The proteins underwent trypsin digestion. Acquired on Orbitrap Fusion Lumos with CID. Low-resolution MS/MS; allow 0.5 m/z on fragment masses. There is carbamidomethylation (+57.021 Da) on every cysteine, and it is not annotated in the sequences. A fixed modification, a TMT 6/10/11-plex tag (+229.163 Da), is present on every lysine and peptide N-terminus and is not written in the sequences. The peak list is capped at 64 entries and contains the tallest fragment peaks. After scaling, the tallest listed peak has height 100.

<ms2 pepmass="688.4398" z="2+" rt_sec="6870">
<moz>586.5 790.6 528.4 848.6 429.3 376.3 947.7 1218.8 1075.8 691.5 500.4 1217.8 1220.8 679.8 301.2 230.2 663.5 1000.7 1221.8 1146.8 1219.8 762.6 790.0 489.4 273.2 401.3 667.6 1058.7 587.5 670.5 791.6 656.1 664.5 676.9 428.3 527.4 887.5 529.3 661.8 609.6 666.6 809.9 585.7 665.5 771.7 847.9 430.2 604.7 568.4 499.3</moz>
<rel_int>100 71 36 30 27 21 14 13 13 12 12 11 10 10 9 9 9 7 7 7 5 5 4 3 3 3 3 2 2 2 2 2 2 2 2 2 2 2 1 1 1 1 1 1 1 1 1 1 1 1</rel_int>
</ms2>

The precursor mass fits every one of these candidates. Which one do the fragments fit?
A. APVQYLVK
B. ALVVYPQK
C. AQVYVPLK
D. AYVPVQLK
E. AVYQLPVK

C, namely AQVYVPLK. Totals of matched b and y ions: 5 for A, 4 for B, 13 for C, 6 for D and 5 for E.

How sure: 0.99
Peak identities: 376.3 is y1+, 489.4 is y2+, 586.5 is y3+, 848.6 is y5+, 947.7 is y6+, 1075.8 is y7+, 301.2 is b1+, 429.3 is b2+, 528.4 is b3+, 691.5 is b4+, 790.6 is b5+, 1000.7 is b7+, 667.6 is y4-H2O+, 1058.7 is y7-NH3+, 273.2 is a1+, 401.3 is a2+, 500.4 is a3+, 663.5 is a4+, 762.6 is a5+, 679.8 is precursor-H2O++, 430.2 is b2+ 13C, 529.3 is b3+ 13C, 587.5 is y3+ 13C, 791.6 is b5+ 13C